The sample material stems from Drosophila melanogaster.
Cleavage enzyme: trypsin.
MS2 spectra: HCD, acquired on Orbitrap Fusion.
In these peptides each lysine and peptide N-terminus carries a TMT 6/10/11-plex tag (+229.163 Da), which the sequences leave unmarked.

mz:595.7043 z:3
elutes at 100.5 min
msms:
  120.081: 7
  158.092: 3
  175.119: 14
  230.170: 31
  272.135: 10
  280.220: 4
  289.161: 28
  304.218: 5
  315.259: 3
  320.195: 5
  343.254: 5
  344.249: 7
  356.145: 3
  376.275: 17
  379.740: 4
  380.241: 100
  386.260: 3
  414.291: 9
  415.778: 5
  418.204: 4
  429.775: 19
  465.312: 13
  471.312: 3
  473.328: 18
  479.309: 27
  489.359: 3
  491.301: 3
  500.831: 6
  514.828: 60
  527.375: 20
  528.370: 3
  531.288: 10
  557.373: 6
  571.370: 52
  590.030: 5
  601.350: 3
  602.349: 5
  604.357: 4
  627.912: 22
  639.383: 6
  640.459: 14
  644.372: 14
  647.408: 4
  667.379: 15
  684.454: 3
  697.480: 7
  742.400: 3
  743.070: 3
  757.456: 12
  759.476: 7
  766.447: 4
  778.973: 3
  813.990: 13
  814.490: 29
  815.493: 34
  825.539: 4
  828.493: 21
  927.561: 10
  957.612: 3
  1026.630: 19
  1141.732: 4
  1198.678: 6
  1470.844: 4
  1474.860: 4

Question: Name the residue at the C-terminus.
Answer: That is arginine (R).

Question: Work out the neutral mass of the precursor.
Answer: Result 1784.091 Da; calc: (m/z − 1.00728) × 3.

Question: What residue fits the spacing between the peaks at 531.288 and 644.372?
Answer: The step is 113.084; leucine or isoleucine (L/I) has residue mass 113.084 and matches it.

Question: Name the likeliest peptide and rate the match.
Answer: KGDVVALLLENR
Posterior probability: 99%
Not ruled out: none in contention

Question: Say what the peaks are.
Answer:
m/z 175.119: y1 +R
m/z 289.161: y2 +N
m/z 418.204: y3 +E
m/z 531.288: y4 +L
m/z 644.372: y5 +L
m/z 757.456: y6 +L
m/z 828.493: y7 +A
m/z 927.561: y8 +V
m/z 1026.630: y9 +V
m/z 1198.678: y11 +GD
m/z 759.476: b3 +KGD
m/z 380.241: b3++
m/z 429.775: b4++ +V
m/z 957.612: b5 +V
m/z 479.309: b5++
m/z 514.828: b6++ +A
m/z 1141.732: b7 +L
m/z 571.370: b7++
m/z 627.912: b8++ +L
m/z 684.454: b9++ +L
m/z 158.092: y1-NH3
m/z 272.135: y2-NH3
m/z 590.030: precursor-NH3+++
m/z 230.170: tag ion